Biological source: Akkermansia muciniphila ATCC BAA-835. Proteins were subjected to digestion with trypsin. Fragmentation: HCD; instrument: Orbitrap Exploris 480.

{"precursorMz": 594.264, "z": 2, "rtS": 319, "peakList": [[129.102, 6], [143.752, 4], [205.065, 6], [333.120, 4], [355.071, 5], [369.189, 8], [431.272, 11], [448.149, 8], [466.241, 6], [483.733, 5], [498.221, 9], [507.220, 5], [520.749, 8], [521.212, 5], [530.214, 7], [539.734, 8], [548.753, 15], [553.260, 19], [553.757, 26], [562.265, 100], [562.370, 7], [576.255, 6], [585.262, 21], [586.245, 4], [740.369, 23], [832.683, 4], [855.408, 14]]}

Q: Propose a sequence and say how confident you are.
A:
1) M[Oxidation]GQDGHDRGAK | 0.99

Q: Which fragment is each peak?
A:
129.102 y(1)-H2O
205.065 b(2)
333.120 b(3)
431.272 y(4)
448.149 b(4)
483.733 y(9)-NH3++
520.749 y(10)++
521.212 b(10)++
562.265 p-CH4SO++
585.262 p-H2O++
740.369 y(7)
855.408 y(8)

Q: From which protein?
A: methylmalonyl-CoA mutase (Amuc_1983, B2UNS8), residues 591 to 601.